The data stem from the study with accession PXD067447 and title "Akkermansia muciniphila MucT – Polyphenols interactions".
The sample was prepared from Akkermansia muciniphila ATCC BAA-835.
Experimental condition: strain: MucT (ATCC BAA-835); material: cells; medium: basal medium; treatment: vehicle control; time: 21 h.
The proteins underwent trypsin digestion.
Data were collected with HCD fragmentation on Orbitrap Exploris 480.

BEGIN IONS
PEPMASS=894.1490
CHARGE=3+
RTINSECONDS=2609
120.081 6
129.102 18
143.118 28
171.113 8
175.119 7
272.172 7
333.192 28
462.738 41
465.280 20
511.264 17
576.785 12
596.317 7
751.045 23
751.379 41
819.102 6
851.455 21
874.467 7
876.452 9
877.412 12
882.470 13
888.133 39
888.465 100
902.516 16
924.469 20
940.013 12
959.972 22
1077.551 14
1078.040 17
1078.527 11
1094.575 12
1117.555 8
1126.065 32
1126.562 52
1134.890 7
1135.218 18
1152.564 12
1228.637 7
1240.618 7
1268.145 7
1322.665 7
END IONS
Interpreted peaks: imm. F at 120.081; y1 at 175.119; y8 2+ at 465.280; y10 2+ at 596.317; y21 3+ at 819.102; b15 2+ at 876.452; b8 at 877.412; prec-H2O 3+ at 888.133; prec-NH3 3+ at 888.465; y15 2+ at 902.516; y22-NH3 2+ at 1268.145
Likeliest peptide: KPSNYATDVFRPLFDRLEVLSGR
Match probability: 0.60
Runners-up: none
Observed mass: 2679.425 Da